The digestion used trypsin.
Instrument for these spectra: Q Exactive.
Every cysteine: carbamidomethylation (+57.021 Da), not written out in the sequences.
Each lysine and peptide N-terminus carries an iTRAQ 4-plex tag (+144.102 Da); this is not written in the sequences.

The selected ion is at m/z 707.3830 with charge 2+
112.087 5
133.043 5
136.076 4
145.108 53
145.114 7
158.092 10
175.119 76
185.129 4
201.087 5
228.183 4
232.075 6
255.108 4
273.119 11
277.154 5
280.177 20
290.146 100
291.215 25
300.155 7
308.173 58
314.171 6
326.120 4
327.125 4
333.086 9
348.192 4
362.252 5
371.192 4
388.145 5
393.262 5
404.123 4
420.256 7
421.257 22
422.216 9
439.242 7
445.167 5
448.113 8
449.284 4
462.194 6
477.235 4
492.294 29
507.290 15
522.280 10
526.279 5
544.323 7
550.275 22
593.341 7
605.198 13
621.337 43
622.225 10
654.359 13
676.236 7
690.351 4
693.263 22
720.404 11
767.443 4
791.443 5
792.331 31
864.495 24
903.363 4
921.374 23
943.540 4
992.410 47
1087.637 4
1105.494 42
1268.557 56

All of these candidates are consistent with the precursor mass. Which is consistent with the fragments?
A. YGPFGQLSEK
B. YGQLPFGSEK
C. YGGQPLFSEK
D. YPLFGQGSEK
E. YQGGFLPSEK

C, sequence YGGQPLFSEK.

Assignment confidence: firm
Marked peaks:
291.22: y1
420.26: y2
507.29: y3
654.36: y4
767.44: y5
864.50: y6
308.17: b1
422.22: b3
550.28: b4
280.18: a1
522.28: a4
348.19: int LFS
477.24: int LFSE
136.08: imm Y
145.11: tag ion